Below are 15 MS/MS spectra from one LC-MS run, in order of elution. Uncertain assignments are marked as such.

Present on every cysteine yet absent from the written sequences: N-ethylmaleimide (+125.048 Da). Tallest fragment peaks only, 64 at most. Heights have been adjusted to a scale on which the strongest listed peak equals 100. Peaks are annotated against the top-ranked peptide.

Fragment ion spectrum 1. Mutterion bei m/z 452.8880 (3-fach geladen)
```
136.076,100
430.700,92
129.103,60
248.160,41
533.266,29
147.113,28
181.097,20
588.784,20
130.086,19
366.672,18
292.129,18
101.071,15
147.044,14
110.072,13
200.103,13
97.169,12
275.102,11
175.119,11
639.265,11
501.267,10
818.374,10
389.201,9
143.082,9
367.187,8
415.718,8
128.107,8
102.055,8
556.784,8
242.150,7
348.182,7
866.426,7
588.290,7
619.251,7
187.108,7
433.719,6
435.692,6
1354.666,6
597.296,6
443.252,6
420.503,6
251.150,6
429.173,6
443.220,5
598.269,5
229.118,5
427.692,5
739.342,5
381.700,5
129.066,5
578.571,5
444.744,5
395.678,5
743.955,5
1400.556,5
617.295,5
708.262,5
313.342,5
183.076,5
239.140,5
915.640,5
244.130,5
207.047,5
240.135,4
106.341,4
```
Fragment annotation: 147.113: y1 +K; 248.160: y2 +T; 639.265: y5 +EM[Oxidation]D; 866.426: y7 +KV; 433.719: y7++; 533.266: y9++ +AQ; 597.296: y10++ +Q; 292.129: b2 +YQ; 129.103: y1-H2O; 130.086: y1-NH3; 501.267: y9-CH4SO++; 588.290: y10-H2O++; 588.784: y10-NH3++; 275.102: b2-NH3; 101.071: imm(Q); 102.055: imm(E); 136.076: imm(Y)
Assignment: YQAQKVEM[Oxidation]DTK (0.90)
Chemical formula: C57H93N15O21S
Calculated mass: 1355.6391 Da
Neutral mass: 1355.642 Da

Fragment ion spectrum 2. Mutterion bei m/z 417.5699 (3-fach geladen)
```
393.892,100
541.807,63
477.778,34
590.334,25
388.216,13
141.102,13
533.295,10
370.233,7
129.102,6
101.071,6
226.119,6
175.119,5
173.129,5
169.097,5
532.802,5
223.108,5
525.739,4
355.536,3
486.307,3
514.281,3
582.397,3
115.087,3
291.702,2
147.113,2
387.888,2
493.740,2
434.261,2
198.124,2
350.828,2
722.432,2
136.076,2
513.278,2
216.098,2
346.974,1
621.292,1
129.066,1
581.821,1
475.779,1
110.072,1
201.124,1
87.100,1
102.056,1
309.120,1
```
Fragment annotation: 175.119: y1 +R; 486.307: y4 +PLT; 370.233: y6++ +PR; 434.261: y7++ +Q; 477.778: y8++ +S; 541.807: y9++ +Q; 590.334: y10++ +P; 393.892: y10+++; 169.097: b2 +AP; 722.432: y6-NH3; 532.802: y9-H2O++; 533.295: y9-NH3++; 581.821: y10-NH3++; 141.102: a2; 198.124: internal PQ-CO; 216.098: internal QS; 226.119: internal PQ; 101.071: imm(Q)
Assignment: APQSQPRPLTR (0.99)
Chemical formula: C53H91N19O16
Calculated mass: 1249.6891 Da
Neutral mass: 1249.688 Da

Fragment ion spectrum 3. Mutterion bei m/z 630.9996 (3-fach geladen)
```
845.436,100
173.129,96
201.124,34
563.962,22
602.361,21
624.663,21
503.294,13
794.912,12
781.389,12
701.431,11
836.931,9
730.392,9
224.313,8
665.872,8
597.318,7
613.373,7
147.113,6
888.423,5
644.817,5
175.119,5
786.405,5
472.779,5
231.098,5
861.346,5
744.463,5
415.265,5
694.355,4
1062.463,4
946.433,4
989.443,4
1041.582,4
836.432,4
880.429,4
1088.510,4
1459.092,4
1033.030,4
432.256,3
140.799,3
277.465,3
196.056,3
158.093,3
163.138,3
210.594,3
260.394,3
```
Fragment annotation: no ion series assigned
Assignment: none found
Neutral mass: 1889.977 Da

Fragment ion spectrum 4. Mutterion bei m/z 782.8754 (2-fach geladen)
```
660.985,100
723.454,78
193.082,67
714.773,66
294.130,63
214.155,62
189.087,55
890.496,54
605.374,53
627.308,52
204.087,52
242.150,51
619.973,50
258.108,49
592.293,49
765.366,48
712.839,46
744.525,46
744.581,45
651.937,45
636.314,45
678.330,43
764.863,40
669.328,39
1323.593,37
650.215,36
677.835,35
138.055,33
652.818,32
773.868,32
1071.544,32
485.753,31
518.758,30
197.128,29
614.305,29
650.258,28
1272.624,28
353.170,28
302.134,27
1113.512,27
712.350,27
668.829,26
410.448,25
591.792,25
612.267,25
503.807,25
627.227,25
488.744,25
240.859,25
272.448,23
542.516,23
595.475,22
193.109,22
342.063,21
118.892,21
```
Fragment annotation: 193.082: y2 +SS; 294.130: y3 +T; 1323.593: y14; 242.150: b2 +QL; 485.753: b10++; 1071.544: b11 +T; 636.314: b13++ +EA; 612.267: b6-NH3; 591.792: b12-H2O++; 627.308: b13-H2O++; 677.835: b14-H2O++; 678.330: b14-NH3++; 214.155: a2; 773.868: precursor-H2O++; 302.134: internal ATE
Assignment: QLTNGDKAAATEATSS (0.65)
Neutral mass: 1563.736 Da

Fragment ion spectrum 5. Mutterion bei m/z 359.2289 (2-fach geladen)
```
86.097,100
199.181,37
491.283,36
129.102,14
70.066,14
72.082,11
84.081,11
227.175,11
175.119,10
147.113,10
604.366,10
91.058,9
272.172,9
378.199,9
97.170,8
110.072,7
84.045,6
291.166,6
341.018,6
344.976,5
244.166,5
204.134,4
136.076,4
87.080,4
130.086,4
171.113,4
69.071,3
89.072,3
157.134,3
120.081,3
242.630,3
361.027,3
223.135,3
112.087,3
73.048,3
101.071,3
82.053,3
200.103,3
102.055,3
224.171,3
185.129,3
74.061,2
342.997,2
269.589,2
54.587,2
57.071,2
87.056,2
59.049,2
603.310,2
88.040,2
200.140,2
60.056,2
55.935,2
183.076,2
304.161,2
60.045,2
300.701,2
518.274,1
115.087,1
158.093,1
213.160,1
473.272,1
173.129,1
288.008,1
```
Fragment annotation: 147.113: y1 +K; 204.134: y2 +G; 291.166: y3 +S; 378.199: y4 +S; 491.283: y5 +L; 604.366: y6 +I; 227.175: b2 +II; 129.102: y1-H2O; 130.086: y1-NH3; 473.272: y5-H2O; 199.181: a2; 60.045: imm(S); 84.081: imm(K-NH3); 86.097: imm(L/I)
Assignment: IILSSGK (0.95)
Chemical formula: C32H60N8O10
Calculated mass: 716.4432 Da
Neutral mass: 716.443 Da

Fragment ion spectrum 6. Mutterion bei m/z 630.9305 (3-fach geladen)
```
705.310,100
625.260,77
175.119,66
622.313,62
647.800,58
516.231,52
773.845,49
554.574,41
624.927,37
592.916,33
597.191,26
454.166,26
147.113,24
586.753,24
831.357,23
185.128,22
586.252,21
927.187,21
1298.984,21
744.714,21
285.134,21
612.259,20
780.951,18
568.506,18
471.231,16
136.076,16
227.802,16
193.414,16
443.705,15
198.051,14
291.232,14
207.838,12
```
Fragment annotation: 175.119: y1 +R; 647.800: y10++; 705.310: y11++ +D; 773.845: y12++ +H; 831.357: y13++ +D; 554.574: y13+++; 592.916: y14+++ +D; 597.191: b6; 624.927: precursor-H2O+++; 625.260: precursor-NH3+++; 136.076: imm(Y)
Assignment: GGDDHDGGYWEEQRNR (0.90)
Chemical formula: C77H107N27O30
Calculated mass: 1889.7677 Da
From protein: Zinc-finger protein at 72D, isoform B (Zn72D, Q86BI3)
Protein's organism: Drosophila melanogaster
Neutral mass: 1889.770 Da

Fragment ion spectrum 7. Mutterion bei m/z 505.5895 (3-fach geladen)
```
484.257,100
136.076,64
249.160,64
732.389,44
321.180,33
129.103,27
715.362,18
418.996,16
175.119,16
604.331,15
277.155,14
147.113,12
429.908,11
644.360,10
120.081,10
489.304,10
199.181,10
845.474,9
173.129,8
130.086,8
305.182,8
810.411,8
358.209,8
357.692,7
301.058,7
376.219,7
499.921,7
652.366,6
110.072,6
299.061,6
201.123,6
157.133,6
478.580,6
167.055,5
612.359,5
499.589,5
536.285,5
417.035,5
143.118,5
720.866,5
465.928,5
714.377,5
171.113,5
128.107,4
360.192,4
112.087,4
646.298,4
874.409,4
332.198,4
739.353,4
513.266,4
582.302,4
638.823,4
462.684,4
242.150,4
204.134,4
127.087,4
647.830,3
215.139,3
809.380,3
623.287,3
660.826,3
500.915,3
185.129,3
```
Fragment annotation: 175.119: y1 +R; 321.180: y4++ +FYR; 623.287: y9++; 646.298: b5; 874.409: b7 +ID; 739.353: y5-NH3; 127.087: b2-NH3++; 582.302: b5-CH4SO; 810.411: b7-CH4SO; 484.257: precursor-CH4SO+++; 499.589: precursor-H2O+++; 112.087: imm(R-NH3); 120.081: imm(F); 136.076: imm(Y); 499.921: precursor-H2O+++ iso1
Assignment: IRDNM[Oxidation]IDFYRR (0.40)
Neutral mass: 1513.747 Da
Likely interfering peptide: YLQDLATGK (2+, m/z 504.77): 147.113: y1; 204.134: y2; 277.155: b2; 305.182: y3; 376.219: y4; 489.304: y5; 604.331: y6; 732.389: y7; 845.474: y8

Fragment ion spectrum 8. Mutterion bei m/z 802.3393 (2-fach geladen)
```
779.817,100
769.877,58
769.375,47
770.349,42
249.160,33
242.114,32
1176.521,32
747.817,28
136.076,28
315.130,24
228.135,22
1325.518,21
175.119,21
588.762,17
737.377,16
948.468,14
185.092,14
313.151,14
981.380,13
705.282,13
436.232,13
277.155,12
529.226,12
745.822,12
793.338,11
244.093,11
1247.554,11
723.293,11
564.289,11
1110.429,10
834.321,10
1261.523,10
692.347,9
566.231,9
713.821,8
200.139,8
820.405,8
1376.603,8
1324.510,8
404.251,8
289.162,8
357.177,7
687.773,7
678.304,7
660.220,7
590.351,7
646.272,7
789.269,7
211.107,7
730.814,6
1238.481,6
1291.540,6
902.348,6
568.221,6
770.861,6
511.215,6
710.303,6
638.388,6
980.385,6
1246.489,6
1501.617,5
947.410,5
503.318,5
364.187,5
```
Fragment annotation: no ion series assigned
Assignment: no confident match
Neutral mass: 1602.664 Da
Some peaks fit a peptide that may have been co-isolated: LNEACQQQQFNR (2+, m/z 802.37): 175.119: y1; 228.135: b2; 289.162: y2; 357.177: b3; 436.232: y3; 564.289: y4; 692.347: y5; 820.405: y6; 948.468: y7; 1176.521: y8; 1247.554: y9; 1376.603: y10

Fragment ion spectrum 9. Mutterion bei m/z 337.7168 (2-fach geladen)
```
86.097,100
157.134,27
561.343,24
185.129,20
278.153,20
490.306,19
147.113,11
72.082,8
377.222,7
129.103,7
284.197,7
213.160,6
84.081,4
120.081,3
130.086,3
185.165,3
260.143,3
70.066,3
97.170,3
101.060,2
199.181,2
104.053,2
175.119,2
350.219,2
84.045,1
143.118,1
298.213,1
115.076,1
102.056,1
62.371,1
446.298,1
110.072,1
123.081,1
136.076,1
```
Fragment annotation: no ion series assigned
Assignment: unidentified
Neutral mass: 673.419 Da

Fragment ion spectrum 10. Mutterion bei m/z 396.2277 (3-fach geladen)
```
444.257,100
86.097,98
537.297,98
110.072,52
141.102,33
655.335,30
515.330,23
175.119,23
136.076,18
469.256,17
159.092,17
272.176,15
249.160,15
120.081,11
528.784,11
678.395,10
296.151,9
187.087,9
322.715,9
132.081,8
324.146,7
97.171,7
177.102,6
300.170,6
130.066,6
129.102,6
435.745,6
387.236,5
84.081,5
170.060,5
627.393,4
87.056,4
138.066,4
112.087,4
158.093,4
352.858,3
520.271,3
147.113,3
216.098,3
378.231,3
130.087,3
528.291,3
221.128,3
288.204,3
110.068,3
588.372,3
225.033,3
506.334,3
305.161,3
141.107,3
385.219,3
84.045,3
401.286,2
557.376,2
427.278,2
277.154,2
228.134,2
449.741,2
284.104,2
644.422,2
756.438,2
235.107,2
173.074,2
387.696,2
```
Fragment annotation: 175.119: y1 +R; 644.422: y5; 322.715: y5++; 387.236: y6++ +E; 444.257: y7++ +N; 537.297: y8++ +W; 300.170: b2 +LW; 158.093: y1-NH3; 427.278: y3-NH3; 627.393: y5-NH3; 756.438: y6-NH3; 378.231: y6-H2O++; 435.745: y7-NH3++; 528.291: y8-H2O++; 528.784: y8-NH3++; 272.176: a2; 84.045: imm(E-H2O); 86.097: imm(L/I); 87.056: imm(N); 112.087: imm(R-NH3); 159.092: imm(W)
Assignment: LWNESLIRR (0.95)
Chemical formula: C53H87N17O14
Calculated mass: 1185.6618 Da
From protein: HMG-coA reductase degradation 3, isoform A (Hrd3, Q9V415)
Protein's organism: Drosophila melanogaster
Neutral mass: 1185.661 Da

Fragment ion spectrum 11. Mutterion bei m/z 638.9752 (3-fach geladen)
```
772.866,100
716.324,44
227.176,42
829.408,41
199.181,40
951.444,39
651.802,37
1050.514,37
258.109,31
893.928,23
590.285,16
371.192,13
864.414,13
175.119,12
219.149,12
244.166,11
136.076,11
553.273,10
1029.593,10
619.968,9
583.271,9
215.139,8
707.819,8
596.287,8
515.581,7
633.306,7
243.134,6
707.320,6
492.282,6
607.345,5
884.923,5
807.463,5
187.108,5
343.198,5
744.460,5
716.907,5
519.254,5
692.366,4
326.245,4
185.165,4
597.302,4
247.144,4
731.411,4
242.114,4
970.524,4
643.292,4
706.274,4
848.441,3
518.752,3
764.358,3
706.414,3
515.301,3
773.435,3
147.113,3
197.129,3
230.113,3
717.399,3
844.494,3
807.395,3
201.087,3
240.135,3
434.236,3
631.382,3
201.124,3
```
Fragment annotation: 175.119: y1 +R; 518.752: y7++; 583.271: y8++ +E; 651.802: y9++ +H; 716.324: y10++ +E; 772.866: y11++ +L; 829.408: y12++ +I; 553.273: y12+++; 893.928: y13++ +E; 596.287: y13+++; 619.968: y14+++ +A; 258.109: b3 +GAE; 371.192: b4 +I; 643.292: y9-NH3++; 707.320: y10-H2O++; 764.358: y11-NH3++; 884.923: y13-H2O++; 230.113: a3; 343.198: a4; 199.181: internal IL-CO; 201.087: internal AE; 215.139: internal EI-CO; 227.176: internal IL; 243.134: internal EI; 707.819: y10-H2O++ iso1
Assignment: GAEILEHEFNREWER (0.99)
Chemical formula: C84H123N25O27
Calculated mass: 1913.9020 Da
From protein: Myosin heavy chain 95F (jar, Q01989)
Protein's organism: Drosophila melanogaster
Neutral mass: 1913.904 Da
Likely interfering peptide: FNNDKNLTYTVSYIPK (3+, m/z 639.66): 147.113: y1; 244.166: y2; 607.345: y5; 706.414: y6; 807.463: y7; 970.524: y8

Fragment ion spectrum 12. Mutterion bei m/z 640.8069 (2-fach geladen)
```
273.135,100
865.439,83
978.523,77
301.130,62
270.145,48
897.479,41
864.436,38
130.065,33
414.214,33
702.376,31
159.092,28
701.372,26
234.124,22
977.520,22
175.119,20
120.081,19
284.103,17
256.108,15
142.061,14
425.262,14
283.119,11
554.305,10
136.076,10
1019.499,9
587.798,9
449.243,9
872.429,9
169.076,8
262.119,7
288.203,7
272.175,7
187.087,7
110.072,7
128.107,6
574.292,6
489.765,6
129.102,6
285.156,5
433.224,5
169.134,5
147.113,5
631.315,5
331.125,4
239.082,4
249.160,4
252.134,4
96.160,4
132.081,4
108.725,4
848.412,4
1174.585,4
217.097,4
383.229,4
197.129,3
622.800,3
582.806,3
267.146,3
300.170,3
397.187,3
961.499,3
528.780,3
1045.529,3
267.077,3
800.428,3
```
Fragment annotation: 147.113: y1 +K; 872.429: y7; 1019.499: y8 +F; 262.119: b2 +NF; 129.102: y1-H2O; 234.124: a2; 120.081: imm(F)
Assignment: NFFGCAQQLK (0.25)
Neutral mass: 1279.599 Da
Likely interfering peptide: NWLYFEHLR (2+, m/z 639.32): 175.119: y1; 288.203: y2; 301.130: b2; 414.214: b3; 425.262: y3; 554.305: y4; 701.372: y5; 864.436: y6; 977.520: y7

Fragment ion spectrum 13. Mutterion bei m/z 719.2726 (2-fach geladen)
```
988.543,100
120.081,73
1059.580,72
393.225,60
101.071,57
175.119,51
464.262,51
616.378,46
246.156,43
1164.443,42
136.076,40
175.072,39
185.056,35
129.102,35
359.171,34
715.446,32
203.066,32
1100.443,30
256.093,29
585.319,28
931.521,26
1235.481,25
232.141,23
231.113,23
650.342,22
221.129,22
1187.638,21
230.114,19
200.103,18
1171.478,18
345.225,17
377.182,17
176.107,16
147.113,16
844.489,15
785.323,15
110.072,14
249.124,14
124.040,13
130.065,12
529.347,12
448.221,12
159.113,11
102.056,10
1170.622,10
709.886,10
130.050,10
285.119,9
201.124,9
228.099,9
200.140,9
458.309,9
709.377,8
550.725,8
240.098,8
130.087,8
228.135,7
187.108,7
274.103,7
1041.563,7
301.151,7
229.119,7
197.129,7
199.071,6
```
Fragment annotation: no ion series assigned
Assignment: no peptide assigned
Neutral mass: 1436.531 Da

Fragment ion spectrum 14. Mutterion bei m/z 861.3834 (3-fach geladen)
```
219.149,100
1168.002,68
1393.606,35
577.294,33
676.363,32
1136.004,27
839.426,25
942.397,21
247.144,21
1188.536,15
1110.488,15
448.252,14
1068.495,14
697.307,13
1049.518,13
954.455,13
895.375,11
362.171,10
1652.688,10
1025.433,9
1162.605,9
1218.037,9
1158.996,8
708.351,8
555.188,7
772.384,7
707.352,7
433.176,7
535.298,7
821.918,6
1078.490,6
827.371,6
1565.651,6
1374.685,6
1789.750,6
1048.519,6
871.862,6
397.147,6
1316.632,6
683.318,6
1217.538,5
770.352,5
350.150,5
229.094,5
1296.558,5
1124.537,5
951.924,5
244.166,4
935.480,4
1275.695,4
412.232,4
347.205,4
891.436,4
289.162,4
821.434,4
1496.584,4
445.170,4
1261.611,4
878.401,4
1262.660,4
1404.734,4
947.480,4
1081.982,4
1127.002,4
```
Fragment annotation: no ion series assigned
Assignment: none found
Neutral mass: 2581.128 Da

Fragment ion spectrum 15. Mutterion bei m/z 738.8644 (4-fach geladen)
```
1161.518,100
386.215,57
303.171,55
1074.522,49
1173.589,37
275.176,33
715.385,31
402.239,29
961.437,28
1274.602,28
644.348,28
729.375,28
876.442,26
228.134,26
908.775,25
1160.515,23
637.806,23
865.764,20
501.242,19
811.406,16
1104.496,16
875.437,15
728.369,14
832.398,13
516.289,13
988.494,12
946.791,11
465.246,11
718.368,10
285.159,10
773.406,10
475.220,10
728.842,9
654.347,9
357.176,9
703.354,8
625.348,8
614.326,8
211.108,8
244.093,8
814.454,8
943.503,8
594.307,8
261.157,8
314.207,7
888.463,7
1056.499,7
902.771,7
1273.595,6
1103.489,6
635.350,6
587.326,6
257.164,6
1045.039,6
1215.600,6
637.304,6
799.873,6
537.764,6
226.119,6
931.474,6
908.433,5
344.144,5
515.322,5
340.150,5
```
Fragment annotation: no ion series assigned
Assignment: unknown
Neutral mass: 2951.428 Da
Some peaks fit a peptide that may have been co-isolated: SLIGCFNLDPNR (2+, m/z 737.36): 314.207: b3; 386.215: y3; 501.242: y4; 614.326: y5; 728.369: y6; 875.437: y7; 1103.489: y8; 1160.515: y9; 1273.595: y10

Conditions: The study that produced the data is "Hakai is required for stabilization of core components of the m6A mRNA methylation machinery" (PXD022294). Taxon: Drosophila melanogaster. Sample conditions: strain: S2R+; material: cells; genotype: control knockdown (lacZ dsRNA). The proteins had been digested by trypsin. Tandem mass spectra were obtained on Q Exactive Plus by means of HCD fragmentation.